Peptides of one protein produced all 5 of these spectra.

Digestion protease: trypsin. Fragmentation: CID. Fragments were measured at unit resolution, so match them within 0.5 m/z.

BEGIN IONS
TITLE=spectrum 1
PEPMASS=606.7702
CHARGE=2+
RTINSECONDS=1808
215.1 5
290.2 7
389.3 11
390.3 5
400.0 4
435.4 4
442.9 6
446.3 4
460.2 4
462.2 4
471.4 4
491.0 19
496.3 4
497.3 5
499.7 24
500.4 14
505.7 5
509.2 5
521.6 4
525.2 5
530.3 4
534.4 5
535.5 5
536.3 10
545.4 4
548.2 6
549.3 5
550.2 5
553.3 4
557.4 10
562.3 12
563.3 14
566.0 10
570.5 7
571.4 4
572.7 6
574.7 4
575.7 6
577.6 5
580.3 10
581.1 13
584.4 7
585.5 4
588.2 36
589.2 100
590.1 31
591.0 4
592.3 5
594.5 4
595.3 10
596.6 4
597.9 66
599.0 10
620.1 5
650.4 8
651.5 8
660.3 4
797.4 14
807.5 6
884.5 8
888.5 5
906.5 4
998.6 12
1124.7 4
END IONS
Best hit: VDNSM(+15.99)NFVDR (secure, 99%)
Ions assigned: y2+ = 290.2; y3+ = 389.3; y4+ = 536.3; y5+ = 650.4; y6+ = 797.4; y7+ = 884.5; y7++ = 442.9; y8+ = 998.6; y8++ = 499.7; y9++ = 557.4; b2+ = 215.1; b5+ = 563.3; y8-H2O++ = 491.0; b6-NH3+ = 660.3; b8-NH3+ = 906.5; parent-H2O++ = 597.9

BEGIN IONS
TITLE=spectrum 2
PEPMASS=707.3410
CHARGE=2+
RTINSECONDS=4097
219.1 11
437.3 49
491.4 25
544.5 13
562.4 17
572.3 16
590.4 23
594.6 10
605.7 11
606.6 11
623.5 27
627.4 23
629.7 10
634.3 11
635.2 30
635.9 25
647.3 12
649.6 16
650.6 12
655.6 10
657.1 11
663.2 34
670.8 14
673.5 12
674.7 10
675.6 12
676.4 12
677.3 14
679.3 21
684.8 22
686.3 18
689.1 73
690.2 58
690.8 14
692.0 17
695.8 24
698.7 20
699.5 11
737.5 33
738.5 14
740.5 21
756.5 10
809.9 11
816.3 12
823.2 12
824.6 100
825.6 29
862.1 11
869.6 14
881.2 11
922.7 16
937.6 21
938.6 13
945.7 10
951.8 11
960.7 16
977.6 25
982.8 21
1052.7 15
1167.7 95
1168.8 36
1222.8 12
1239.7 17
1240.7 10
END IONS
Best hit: FVDDLSNWYVR (secure, 99%)
Ions assigned: y3+ = 437.3; y4+ = 623.5; y5+ = 737.5; y6+ = 824.6; y7+ = 937.6; y8+ = 1052.7; y9+ = 1167.7; b5+ = 590.4; b6+ = 677.3; b8+ = 977.6; b10+ = 1239.7; b5-H2O+ = 572.3; a5+ = 562.4; parent-H2O++ = 698.7; y5+ isotope = 738.5; y6+ isotope = 825.6; y7+ isotope = 938.6; y9+ isotope = 1168.8; b10+ isotope = 1240.7

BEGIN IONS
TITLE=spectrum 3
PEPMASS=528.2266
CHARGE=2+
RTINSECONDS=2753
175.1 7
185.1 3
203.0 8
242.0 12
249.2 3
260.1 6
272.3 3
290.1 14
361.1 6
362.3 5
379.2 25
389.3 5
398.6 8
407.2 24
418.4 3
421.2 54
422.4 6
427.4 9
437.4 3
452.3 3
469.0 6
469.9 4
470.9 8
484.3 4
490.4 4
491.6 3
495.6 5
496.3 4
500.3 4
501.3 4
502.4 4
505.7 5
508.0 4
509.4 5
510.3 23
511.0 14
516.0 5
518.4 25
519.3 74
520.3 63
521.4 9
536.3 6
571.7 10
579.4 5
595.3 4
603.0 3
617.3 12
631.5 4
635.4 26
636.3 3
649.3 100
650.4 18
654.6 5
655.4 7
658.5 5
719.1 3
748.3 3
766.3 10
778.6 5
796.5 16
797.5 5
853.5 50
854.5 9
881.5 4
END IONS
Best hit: DSGFEVMDR (secure, 99%)
Ions assigned: y2+ = 290.1; y3+ = 421.2; y4+ = 520.3; y5+ = 649.3; y6+ = 796.5; y7+ = 853.5; y7++ = 427.4; b2+ = 203.0; b3+ = 260.1; b4+ = 407.2; b5+ = 536.3; b6+ = 635.4; b7+ = 766.3; b8+ = 881.5; y2-H2O+ = 272.3; b2-H2O+ = 185.1; b3-H2O+ = 242.0; b6-H2O+ = 617.3; b7-H2O+ = 748.3; a4+ = 379.2; parent-H2O++ = 519.3; y3+ isotope = 422.4; y4+ isotope = 521.4; b6+ isotope = 636.3; y5+ isotope = 650.4; y6+ isotope = 797.5; y7+ isotope = 854.5

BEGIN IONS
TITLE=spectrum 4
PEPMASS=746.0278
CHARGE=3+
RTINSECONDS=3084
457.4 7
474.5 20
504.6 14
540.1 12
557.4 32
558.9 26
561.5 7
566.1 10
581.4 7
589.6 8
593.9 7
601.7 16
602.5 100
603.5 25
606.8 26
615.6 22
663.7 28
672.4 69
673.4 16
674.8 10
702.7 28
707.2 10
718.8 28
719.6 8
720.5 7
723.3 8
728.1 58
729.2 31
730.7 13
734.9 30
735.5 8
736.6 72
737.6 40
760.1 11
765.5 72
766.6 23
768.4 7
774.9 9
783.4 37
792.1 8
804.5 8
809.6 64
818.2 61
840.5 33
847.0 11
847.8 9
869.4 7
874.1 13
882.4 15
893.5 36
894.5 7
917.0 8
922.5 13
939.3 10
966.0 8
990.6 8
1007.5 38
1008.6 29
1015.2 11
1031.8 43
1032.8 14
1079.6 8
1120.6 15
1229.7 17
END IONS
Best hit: SKGNAVDPM(+15.99)EALNQYGADAIR (secure, 99%)
Ions assigned: y4+ = 474.5; y6+ = 602.5; y7+ = 765.5; y8+ = 893.5; y9+ = 1007.5; y9++ = 504.6; y10+ = 1120.6; y15++ = 840.5; b6+ = 557.4; b11++ = 558.9; b12+ = 1229.7; b12++ = 615.6; b14++ = 736.6; b15++ = 818.2; b20++ = 1031.8; y4-NH3+ = 457.4; y9-NH3+ = 990.6; b19-H2O++ = 966.0; b7+ or b13++ = 672.4; y6+ isotope = 603.5; y7+ isotope = 766.6; y8+ isotope = 894.5; y9+ isotope = 1008.6

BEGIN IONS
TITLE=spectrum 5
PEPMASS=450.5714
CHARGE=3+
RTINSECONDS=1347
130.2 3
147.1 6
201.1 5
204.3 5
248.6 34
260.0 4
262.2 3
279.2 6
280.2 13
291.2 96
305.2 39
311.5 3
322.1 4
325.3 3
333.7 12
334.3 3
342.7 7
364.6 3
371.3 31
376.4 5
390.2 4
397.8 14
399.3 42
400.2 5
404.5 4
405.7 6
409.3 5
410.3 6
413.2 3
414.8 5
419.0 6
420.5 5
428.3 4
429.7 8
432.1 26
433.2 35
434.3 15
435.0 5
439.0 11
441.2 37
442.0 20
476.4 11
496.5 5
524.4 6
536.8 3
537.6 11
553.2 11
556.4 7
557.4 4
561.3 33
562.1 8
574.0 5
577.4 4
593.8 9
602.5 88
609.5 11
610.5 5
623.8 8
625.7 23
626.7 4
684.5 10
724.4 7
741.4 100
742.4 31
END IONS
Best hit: NRQPLGQM(+15.99)YVK (secure, 99%)
Ions assigned: y1+ = 147.1; y3+ = 409.3; y4+ = 556.4; y5+ = 684.5; y6+ = 741.4; y8++ = 476.4; b3+ = 399.3; b4++ = 248.6; b5+ = 609.5; b5++ = 305.2; b6++ = 333.7; b7++ = 397.8; b9++ = 553.2; b10++ = 602.5; a3+ or y6++ = 371.3; b3+ isotope = 400.2; b5+ isotope = 610.5; y6+ isotope = 742.4

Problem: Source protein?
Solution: Isoleucine--tRNA ligase (ileS, A0A1M6B3W7, Butyrivibrio fibrisolvens).

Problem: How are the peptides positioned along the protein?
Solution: VDNSMNFVDR (5-14), SKGNAVDPMEALNQYGADAIR (625-645), FVDDLSNWYVR (741-751), NRQPLGQMYVK (853-863), DSGFEVMDR (1008-1016).

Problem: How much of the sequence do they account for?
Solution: Together they cover 62 out of 1073 residues (6%).